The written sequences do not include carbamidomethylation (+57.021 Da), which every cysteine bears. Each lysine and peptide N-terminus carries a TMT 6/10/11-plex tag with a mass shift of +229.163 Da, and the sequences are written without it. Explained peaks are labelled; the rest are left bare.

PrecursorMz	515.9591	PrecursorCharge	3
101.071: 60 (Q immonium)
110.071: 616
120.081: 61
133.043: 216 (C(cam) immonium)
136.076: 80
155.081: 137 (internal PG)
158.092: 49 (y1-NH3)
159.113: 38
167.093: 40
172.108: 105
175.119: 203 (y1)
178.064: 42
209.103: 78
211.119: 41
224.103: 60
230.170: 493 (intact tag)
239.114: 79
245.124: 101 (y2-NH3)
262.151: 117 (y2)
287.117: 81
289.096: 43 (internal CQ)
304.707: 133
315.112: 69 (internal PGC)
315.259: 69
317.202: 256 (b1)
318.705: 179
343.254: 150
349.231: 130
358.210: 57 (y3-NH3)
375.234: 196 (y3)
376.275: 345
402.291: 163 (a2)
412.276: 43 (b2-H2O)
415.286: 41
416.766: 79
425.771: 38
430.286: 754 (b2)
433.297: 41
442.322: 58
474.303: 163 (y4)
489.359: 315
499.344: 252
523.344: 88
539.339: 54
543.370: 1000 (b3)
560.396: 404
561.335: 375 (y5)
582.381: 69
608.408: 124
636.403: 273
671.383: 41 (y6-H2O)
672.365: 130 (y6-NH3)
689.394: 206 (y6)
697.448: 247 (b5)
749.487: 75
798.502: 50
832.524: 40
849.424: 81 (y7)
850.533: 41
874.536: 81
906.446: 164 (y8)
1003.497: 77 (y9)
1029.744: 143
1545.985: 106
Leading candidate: SLLPGCQSVISR
Estimated confidence: 0.99
Formula: C63[13C]4H117N18[15N]O20S
Calculated monoisotopic mass: 1544.8548 Da
Precursor mass error: +0.5 ppm
Share of listed intensity explained: 54%
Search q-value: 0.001
Neutral mass: 1544.855 Da
Order not fixed by the main ion series: none

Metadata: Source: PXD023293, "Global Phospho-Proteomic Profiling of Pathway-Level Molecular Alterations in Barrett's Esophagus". Biological source: Homo sapiens. Experimental condition: material: esophageal biopsy; multiplexed: Barrett's esophagus, paired adjacent normal and non-Barrett's control biopsies. Peptides were produced with trypsin as the protease. These spectra were measured on Q Exactive HF-X. Fragment m/z values are singly charged equivalents where a charge could be assigned, and as recorded otherwise.